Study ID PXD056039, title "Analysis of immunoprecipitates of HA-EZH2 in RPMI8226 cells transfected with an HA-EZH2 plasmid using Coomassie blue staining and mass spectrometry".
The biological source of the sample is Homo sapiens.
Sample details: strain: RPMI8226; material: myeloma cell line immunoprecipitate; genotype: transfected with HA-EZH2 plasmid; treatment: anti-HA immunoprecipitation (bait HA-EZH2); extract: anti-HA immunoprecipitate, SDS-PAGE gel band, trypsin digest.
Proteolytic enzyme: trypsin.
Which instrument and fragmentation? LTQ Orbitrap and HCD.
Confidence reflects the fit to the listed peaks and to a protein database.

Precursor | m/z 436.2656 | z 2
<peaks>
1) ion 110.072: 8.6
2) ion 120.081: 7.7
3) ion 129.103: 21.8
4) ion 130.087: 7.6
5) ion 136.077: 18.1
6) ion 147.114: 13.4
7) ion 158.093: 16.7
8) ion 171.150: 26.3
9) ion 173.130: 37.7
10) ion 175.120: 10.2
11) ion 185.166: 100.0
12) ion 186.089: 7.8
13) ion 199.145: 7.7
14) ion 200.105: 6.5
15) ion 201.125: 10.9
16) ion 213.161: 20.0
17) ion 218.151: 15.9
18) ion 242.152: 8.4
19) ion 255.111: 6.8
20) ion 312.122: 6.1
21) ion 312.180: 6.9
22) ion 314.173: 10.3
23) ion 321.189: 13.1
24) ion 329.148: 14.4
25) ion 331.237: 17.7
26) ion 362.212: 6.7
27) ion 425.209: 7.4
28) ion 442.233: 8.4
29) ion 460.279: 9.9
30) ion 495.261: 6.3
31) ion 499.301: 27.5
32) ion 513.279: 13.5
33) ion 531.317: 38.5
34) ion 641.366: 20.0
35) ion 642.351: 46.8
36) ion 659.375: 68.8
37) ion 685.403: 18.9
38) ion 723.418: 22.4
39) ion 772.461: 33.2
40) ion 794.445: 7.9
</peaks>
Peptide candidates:
* VLQAELAK - almost certain, 99%
Mass error: -0.9 ppm; Intensity explained: 64%; Cleavages seen: 7 of 7; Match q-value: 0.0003; Species: Homo sapiens; Stretches of unproven order: none
Labelled peaks: 129.103 = y1-H2O, 130.087 = y1-NH3, 147.114 = y1, 185.166 = a2, 200.105 = int QA, 201.125 = y2-NH3, 213.161 = b2, 218.151 = y2, 242.152 = int LQ, 314.173 = int AEL, 321.189 = y6-H2O++, 329.148 = int QAE, 331.237 = y3, 442.233 = int LQAE, 460.279 = y4, 531.317 = y5, 641.366 = y6-H2O, 642.351 = y6-NH3, 659.375 = y6, 772.461 = y7